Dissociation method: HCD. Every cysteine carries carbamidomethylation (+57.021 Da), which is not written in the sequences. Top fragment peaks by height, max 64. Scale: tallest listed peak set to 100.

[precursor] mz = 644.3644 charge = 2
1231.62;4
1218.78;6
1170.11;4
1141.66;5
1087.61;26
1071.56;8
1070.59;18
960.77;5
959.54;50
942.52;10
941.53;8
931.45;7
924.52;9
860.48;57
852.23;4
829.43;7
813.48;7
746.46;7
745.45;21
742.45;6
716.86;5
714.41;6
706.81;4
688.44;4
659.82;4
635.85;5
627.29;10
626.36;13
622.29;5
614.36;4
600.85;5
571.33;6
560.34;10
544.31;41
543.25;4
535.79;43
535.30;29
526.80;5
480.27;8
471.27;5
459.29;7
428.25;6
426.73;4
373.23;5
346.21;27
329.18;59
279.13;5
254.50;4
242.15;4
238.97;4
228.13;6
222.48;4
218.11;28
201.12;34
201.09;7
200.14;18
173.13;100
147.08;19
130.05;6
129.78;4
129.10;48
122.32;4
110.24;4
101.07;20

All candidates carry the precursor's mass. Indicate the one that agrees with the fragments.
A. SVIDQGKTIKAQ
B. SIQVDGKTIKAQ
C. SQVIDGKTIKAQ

Answer: B (SIQVDGKTIKAQ). Matched ions (b and y): 13 for A, 21 for B and 15 for C.

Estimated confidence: 99%
Assigned peaks:
101.07 Imm-Q
130.05 y1-NH3
147.08 y1
173.13 a2
200.14 int KA
201.09 y2-NH3
201.12 b2
218.11 y2
228.13 int QV
329.18 b3
346.21 y3
373.23 y7(2+)
428.25 b4
459.29 y4
471.27 y9-H2O(2+)
480.27 y9(2+)
535.30 y10-H2O(2+)
535.79 y10-NH3(2+)
544.31 y10(2+)
560.34 y5
571.33 b11(2+)
600.85 y11(2+)
635.85 parent-NH3(2+)
688.44 y6
745.45 y7
829.43 b8
860.48 y8
924.52 b9-H2O
941.53 y9-H2O
942.52 b9
959.54 y9
1070.59 y10-NH3
1087.61 y10
1141.66 b11